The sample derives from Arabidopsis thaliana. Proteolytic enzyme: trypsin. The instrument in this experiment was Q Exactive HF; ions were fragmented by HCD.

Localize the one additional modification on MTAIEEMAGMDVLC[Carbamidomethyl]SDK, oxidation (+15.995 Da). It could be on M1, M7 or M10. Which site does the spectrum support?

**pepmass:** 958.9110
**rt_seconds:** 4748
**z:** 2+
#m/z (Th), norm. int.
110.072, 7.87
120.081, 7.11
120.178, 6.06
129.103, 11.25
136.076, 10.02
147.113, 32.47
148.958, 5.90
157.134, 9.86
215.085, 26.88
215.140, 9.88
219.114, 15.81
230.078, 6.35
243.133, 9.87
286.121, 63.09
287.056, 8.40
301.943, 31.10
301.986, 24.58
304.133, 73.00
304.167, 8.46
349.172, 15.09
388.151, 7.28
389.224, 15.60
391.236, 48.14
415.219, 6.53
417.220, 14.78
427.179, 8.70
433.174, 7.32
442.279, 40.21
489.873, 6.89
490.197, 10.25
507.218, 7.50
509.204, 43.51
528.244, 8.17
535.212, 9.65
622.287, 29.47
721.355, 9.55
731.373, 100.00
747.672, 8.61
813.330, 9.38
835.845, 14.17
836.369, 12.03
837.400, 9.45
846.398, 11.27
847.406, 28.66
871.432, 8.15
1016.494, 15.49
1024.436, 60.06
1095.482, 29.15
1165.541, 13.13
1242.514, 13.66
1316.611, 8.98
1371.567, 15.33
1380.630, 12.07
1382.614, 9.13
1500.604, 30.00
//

ion(s): y9 at 1024.436 and y10 at 1095.482 | fits: M7 | does not fit: M10. The signal assigned to b3 at 304.133, y12 at 1371.567 and y13 at 1500.604 is compatible with M7 and not with M1. The modified site is M7, giving MTAIEEM[Oxidation]AGMDVLC[Carbamidomethyl]SDK.

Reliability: 99%
Labelled peaks:
y1	147.113
y3	349.172
y4	509.204
y5	622.287
y6	721.355
y9	1024.436
y10	1095.482
y11	1242.514
y12	1371.567
y13	1500.604
b3	304.133
b4	417.220
y1-H2O	129.103
b2-H2O	215.085
b3-H2O	286.121
b5-H2O	528.244
a4	389.224
int(IE-CO)	215.140
int(IE)	243.133
int(TAIE)	415.219